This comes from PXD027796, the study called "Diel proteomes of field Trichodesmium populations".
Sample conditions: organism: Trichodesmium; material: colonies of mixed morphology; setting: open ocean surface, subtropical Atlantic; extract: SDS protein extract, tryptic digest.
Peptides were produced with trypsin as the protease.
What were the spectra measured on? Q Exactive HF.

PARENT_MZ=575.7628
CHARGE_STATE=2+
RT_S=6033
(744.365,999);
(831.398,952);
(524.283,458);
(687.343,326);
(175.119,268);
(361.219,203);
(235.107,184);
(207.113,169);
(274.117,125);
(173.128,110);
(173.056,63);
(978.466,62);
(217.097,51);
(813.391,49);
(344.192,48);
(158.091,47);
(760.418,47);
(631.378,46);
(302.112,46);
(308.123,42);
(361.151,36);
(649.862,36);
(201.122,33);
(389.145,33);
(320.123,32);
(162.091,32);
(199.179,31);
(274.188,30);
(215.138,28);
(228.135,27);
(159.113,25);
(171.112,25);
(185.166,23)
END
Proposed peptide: GDFSGYYSVR, very high
Formula: C52H71N13O17 | Share of listed intensity explained: 87% | Cleavages seen: 8 of 9 | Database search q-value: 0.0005 | Neutral mass: 1149.511 Da | Cleavage: one end was not made by the enzyme | Order not fixed by the main ion series: G1-D2
Fragment ions: y(1) (175.119); y(2) (274.188); y(3) (361.219); y(4) (524.283); y(5) (687.343); y(6) (744.365); y(7) (831.398); y(8) (978.466); b(2) (173.056); b(3) (320.123); y(1)-NH3 (158.091); y(3)-NH3 (344.192); y(7)-H2O (813.391); b(3)-H2O (302.112); b(4)-H2O (389.145); internal FS-CO (207.113); internal FS-H2O (217.097); internal FS (235.107); internal SGY (308.123)